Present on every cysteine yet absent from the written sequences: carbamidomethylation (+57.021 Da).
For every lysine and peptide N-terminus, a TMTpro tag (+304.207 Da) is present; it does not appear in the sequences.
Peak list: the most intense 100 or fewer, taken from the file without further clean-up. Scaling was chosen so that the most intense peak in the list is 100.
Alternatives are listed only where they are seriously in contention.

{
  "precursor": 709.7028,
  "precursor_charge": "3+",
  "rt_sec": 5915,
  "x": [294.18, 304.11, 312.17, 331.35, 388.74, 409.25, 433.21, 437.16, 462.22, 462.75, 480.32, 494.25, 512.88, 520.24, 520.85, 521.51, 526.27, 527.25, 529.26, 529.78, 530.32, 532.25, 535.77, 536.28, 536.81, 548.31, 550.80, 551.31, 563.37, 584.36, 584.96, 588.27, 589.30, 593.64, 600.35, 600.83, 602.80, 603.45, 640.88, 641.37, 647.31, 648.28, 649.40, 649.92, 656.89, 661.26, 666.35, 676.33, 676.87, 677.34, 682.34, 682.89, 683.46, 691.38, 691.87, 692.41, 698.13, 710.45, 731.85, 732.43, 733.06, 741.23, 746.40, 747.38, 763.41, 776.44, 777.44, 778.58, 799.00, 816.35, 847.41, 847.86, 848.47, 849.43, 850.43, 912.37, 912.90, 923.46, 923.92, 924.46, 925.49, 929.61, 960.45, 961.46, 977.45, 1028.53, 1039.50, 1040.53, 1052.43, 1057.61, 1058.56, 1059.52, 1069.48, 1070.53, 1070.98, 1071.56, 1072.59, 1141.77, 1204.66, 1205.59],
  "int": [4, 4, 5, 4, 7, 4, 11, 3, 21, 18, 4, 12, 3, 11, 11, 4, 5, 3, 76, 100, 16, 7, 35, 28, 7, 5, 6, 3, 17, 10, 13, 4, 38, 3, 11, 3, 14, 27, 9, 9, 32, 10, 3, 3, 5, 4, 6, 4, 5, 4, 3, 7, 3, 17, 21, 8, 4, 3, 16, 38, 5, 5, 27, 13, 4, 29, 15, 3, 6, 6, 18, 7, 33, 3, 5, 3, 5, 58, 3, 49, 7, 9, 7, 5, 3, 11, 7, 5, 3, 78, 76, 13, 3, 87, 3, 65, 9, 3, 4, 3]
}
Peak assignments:
- 304.11: y2 +ER
- 433.21: y3 +E
- 532.25: y4 +V
- 647.31: y5 +D
- 746.40: y6 +V
- 847.41: y7 +T
- 960.45: y8 +L
- 1057.61: y9 +P
- 529.78: y9^2
- 1204.66: y10 +F
- 602.80: y10^2
- 676.33: y11^2 +F
- 548.31: b2 +DQ
- 776.44: b4 +LD
- 923.46: b5 +F
- 462.22: b5^2
- 1070.53: b6 +F
- 535.77: b6^2
- 584.36: b7^2 +P
- 640.88: b8^2 +L
- 691.38: b9^2 +T
- 520.24: a2 or y9-18^2
- 648.28: y5 isotope
- 747.38: y6 isotope
- 777.44: b4 isotope
- 961.46: y8 isotope
- 1205.59: y10 isotope
Best candidate: DQLDFFPLTVDVEER (confidence 99%)
Elemental formula: C90[13C]7H148N20[15N]2O31; Calculated monoisotopic mass: 2126.0856 Da; Error: +0.4 ppm; Share of listed intensity explained: 43%; Bonds covered: 11 of 14; Precursor neutral mass: 2126.087 Da; Residues the ladder does not order: D1-Q2, L3-D4, E14-R15

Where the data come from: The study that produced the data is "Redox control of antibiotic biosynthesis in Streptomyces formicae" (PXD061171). The sample comes from Streptomyces formicae. Conditions of this sample: material: whole-cell biomass; medium: SFM agar; time: 5 days growth. The digest was prepared with trypsin. The spectra come from Orbitrap Eclipse, and fragmentation was by CID. MS2 resolution: low (0.5 m/z tolerance).